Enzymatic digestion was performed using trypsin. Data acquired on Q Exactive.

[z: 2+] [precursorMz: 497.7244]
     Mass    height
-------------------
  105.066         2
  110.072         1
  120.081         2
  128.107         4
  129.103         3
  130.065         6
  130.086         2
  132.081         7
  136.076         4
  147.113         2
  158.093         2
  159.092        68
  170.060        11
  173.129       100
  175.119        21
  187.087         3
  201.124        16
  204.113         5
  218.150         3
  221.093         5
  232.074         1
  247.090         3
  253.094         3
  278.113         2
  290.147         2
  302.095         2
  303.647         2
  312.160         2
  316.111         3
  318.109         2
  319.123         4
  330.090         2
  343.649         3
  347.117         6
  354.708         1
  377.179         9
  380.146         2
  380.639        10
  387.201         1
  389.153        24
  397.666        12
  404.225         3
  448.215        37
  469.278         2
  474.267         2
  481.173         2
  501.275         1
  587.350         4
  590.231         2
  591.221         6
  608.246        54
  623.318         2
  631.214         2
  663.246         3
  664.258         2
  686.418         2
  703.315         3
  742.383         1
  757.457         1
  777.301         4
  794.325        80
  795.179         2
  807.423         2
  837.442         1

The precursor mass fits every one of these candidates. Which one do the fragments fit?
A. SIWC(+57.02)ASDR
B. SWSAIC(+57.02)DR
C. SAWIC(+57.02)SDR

It is A, SIWC(+57.02)ASDR.

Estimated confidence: almost certain
Explained peaks: a2 at 173.13; y6 at 794.33; immonium W at 159.09; y5 at 608.25; y4 at 448.22; y6-NH3 2+ at 389.15; y1 at 175.12; b2 at 201.12; y6 2+ at 397.67; y3 at 377.18; y5-NH3 at 591.22; int(WC(+57.02)) at 347.12; int(WC(+57.02)-CO) at 319.12; y6-NH3 at 777.30; y2 at 290.15; y5-H2O at 590.23; y1-NH3 at 158.09; b3 at 387.20; int(C(+57.02)A) at 232.07